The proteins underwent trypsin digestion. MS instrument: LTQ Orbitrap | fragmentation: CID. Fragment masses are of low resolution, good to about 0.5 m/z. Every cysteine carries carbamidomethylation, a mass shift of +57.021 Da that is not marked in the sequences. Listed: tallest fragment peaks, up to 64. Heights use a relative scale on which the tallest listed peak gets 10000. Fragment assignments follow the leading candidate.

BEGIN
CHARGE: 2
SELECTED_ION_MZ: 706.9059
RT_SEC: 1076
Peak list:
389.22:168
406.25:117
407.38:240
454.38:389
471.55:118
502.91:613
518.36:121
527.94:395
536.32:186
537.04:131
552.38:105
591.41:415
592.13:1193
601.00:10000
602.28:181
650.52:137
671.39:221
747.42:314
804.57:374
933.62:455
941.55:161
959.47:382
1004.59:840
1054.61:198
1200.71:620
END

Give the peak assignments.
454.38 = y4, 933.62 = y8, 1004.59 = y9 +A, 502.91 = y9^2+, 1200.71 = y11 +PV, 601.00 = y11^2+, 959.47 = b9, 592.13 = y11-H2O^2+, 941.55 = b9-H2O

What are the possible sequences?
LVPVAENVHGHLK
Certainty: very high

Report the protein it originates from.
Apolipoprotein A-IV (APOA4, O46409, Sus scrofa), residues 267 to 279 (shared; other genes: 1).

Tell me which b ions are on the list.
b9.

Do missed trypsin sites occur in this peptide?
It has none.

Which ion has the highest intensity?
At m/z 601.00: y11^2+, corresponding to the last 11 residues (PVAENVHGHLK), charge 2+.